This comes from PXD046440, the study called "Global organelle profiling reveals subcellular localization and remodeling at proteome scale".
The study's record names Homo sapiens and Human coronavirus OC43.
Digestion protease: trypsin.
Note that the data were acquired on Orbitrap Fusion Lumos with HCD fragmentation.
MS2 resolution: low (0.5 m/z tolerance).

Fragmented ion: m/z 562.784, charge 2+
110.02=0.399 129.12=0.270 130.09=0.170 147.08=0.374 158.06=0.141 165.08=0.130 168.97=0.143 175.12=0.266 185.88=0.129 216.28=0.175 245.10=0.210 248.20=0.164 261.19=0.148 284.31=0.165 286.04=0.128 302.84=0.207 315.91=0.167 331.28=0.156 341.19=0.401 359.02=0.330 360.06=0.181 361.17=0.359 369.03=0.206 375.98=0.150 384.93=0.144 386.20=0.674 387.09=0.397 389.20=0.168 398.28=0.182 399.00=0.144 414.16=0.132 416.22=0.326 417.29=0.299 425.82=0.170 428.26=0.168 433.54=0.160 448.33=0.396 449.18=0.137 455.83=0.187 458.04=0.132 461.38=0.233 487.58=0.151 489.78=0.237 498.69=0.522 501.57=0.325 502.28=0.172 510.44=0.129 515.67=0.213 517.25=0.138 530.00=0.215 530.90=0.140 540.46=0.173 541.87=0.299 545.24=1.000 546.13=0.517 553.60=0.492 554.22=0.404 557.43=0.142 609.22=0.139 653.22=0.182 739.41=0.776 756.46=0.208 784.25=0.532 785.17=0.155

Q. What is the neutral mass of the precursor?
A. That works out to 1123.553 Da: (m/z − 1.00728) × 2.

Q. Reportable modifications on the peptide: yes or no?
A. Nope.

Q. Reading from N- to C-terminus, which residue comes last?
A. K, that is, lysine.

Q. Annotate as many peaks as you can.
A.
147.08,y1
341.19,y3
739.41,y7
386.20,b4
784.25,b8
129.12,a1 or y1-H2O
553.60,prec-H2O++
110.02,Imm-H
785.17,b8 isotope

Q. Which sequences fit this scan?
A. RGGDPGLMHGK
Assignment confidence: 99%
Next best: none